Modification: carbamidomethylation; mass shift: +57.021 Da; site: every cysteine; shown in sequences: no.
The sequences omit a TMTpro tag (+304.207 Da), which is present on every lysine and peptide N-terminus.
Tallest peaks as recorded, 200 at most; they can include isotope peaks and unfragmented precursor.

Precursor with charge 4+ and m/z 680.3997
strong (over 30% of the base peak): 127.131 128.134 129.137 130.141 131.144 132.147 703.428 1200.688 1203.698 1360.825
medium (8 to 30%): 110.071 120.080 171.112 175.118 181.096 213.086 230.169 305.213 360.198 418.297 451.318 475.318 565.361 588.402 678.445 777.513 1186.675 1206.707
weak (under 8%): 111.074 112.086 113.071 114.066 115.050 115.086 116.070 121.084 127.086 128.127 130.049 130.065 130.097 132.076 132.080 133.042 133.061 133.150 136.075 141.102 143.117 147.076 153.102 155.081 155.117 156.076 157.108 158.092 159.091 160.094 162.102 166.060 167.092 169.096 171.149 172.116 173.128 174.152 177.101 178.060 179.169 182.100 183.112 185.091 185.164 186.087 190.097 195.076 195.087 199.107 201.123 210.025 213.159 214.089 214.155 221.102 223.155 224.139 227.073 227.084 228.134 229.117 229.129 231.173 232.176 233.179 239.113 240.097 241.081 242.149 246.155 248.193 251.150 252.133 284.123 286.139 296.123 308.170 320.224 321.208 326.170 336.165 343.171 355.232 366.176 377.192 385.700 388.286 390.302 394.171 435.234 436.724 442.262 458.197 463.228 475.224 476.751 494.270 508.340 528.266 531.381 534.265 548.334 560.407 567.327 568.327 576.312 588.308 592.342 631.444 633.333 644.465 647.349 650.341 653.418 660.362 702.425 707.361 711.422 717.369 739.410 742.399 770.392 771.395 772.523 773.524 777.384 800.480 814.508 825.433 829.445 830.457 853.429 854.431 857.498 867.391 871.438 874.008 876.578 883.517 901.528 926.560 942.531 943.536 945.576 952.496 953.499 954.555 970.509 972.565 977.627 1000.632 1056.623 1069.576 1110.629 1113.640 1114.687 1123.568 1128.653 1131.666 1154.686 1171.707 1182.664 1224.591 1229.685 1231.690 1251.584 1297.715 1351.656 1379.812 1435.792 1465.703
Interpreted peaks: 110.071 (imm H), 111.074 (imm H M+1), 127.131 (tag reporter), 128.127 (tag reporter), 128.134 (tag reporter), 129.137 (tag reporter), 130.141 (tag reporter), 131.144 (tag reporter), 132.147 (tag reporter), 133.150 (tag reporter), 284.123 (int(APD)), 286.139 (int(GLD)), 305.213 (whole tag), 308.170 (int(HIG)), 326.170 (int(LDP)), 366.176 (int(DIH)), 390.302 (a1), 418.297 (b1), 451.318 (y1), 463.228 (int(PDIH)), 475.318 (b2), 548.334 (y2-NH3), 560.407 (a3), 565.361 (y2), 576.312 (int(PDIHI)), 588.402 (b3), 633.333 (int(PDIHIG)), 678.445 (y3), 702.425 (y10-H2O(2+)), 703.428 (b4), 711.422 (y10(2+)), 777.513 (y4), 800.480 (b5), 874.008 (y13(2+)), 876.578 (y5), 883.517 (b6-H2O), 901.528 (b6), 954.555 (b7-H2O), 972.565 (b7), 977.627 (y6), 1114.687 (y7), 1154.686 (y8-NH3), 1171.707 (y8)
Proposed sequence: LGLDPTAPDIHIGHTVVLNK
Match confidence: 99%
PTMs: only the fixed ones
Molecular formula: C111[13C]14H206N28[15N]4O34
Precursor error: -1.0 ppm
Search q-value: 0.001
Measured neutral mass: 2717.570 Da

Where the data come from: The proteins had been digested by trypsin. The instrument used was Orbitrap Exploris 480. Peaks come from MaxQuant's processed lists, in which most multiply charged fragments are given as 1+.